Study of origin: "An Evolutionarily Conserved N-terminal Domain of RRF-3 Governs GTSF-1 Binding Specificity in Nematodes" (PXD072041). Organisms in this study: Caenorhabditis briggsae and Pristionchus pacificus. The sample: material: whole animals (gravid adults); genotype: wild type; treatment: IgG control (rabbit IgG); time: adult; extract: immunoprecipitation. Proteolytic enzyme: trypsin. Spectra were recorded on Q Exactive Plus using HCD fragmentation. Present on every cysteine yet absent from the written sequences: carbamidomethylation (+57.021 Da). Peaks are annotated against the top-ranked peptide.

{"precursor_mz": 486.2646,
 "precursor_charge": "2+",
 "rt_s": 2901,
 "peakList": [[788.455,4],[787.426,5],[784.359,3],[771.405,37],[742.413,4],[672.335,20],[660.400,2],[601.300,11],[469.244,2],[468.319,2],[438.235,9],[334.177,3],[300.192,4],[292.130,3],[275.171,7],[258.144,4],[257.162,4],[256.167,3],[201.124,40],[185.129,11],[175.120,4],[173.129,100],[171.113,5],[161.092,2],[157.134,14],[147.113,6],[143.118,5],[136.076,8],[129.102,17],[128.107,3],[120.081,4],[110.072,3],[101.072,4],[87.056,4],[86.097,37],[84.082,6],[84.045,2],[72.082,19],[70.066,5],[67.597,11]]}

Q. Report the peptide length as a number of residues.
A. Residue count: 8.

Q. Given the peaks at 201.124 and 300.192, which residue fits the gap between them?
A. A residue mass of 99.068, that of valine (V), matches the observed gap of 99.068.

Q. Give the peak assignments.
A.
m/z 147.113: y1
m/z 275.171: y2
m/z 438.235: y3
m/z 601.300: y4
m/z 672.335: y5
m/z 771.405: y6
m/z 201.124: b2
m/z 300.192: b3
m/z 129.102: y1-H2O
m/z 257.162: y2-H2O
m/z 258.144: y2-NH3
m/z 173.129: a2
m/z 143.118: internal-VA-CO
m/z 171.113: internal-VA
m/z 292.130: internal-YQ
m/z 334.177: internal-VAY
m/z 72.082: immonium V
m/z 84.045: immonium Q-NH3
m/z 84.082: immonium K-NH3
m/z 86.097: immonium L/I
m/z 101.072: immonium Q
m/z 136.076: immonium Y

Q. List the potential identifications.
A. {"SIVAYYQK": "99%"}